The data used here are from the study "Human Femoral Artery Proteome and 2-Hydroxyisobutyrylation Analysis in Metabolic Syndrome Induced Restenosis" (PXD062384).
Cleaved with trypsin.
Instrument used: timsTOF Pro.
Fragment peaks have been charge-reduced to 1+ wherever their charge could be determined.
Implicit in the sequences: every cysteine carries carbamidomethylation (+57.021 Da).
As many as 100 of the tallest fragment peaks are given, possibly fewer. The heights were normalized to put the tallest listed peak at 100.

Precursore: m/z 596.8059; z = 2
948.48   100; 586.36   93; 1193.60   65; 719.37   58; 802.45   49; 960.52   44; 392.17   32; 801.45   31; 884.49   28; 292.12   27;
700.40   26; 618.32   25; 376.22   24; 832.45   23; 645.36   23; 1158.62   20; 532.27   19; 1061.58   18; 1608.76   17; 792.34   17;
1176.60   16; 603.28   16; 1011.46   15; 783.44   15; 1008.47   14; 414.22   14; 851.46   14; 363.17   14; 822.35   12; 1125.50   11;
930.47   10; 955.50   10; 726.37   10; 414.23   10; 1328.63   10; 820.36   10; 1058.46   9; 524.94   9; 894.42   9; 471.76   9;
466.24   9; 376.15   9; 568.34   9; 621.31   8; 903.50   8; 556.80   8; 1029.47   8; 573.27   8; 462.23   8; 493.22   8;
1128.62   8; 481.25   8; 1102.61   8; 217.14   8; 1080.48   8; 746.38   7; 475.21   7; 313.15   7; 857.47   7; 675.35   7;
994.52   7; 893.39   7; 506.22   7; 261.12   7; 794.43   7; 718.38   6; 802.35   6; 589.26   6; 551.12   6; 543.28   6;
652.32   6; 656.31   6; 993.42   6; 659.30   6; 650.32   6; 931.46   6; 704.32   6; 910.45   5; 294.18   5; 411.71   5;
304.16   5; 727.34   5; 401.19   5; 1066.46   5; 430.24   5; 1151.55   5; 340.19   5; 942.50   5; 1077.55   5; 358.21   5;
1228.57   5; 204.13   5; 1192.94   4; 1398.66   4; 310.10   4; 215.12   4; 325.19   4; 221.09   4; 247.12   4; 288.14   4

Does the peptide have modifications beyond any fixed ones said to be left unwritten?
Yes, specifically oxidation on M3.

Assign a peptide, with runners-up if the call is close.
* MIM[Oxidation]TNPIATGK, probability 99%

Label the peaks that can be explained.
| m/z | ion |
|---|---|
| 204.13 | y2+ |
| 376.22 | y4+ |
| 586.36 | y6+ |
| 700.40 | y7+ |
| 801.45 | y8+ |
| 948.48 | y9+ |
| 1061.58 | y10+ |
| 392.17 | b3+ |
| 493.22 | b4+ |
| 704.32 | b6+ |
| 358.21 | y4-H2O+ |
| 568.34 | y6-H2O+ |
| 783.44 | y8-H2O+ |
| 884.49 | y9-CH4SO+ |
| 930.47 | y9-H2O+ |
| 931.46 | y9-NH3+ |
| 475.21 | b4-H2O+ |
| 1029.47 | b10-NH3+ |
| 217.14 | a2+ |
| 313.15 | internal TNP |
| 325.19 | internal NPI |

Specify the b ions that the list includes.
b3, b4 and b6.

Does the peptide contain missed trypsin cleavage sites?
The peptide contains none.